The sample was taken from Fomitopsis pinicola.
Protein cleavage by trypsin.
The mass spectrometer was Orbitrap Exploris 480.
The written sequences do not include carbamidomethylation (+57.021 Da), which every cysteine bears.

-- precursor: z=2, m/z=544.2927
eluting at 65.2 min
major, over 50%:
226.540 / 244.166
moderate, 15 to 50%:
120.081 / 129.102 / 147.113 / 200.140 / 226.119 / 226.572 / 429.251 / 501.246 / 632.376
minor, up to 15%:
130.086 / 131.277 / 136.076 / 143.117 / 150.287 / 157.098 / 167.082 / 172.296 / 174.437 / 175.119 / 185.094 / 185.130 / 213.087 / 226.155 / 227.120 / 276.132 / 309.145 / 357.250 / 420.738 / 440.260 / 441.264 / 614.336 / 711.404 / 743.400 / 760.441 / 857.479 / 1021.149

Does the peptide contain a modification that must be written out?
Yep: acetylation on the N-terminus.

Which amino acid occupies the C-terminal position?
Lysine, i.e. K.

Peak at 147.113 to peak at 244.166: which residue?
The spacing comes out at 97.053. That corresponds to proline (P), residue mass 97.053.

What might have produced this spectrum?
(ac)-TSPQFQIPK
Conf.: 0.99

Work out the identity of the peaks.
147.11 → y1+
244.17 → y2+
357.25 → y3+
632.38 → y5+
760.44 → y6+
857.48 → y7+
429.25 → y7++
129.10 → y1-H2O+
130.09 → y1-NH3+
226.16 → y2-H2O+
743.40 → y6-NH3+
420.74 → y7-NH3++
213.09 → b2-H2O+
501.25 → int. PQFQ
120.08 → imm(F)

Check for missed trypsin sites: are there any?
Zero.

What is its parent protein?
alcohol dehydrogenase (DAEQUDRAFT_725868, A0A165QTF4, Daedalea quercina), residues 106 to 114 (shared; other genes: 1).

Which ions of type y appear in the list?
y1, y2, y3, y5, y6 and y7.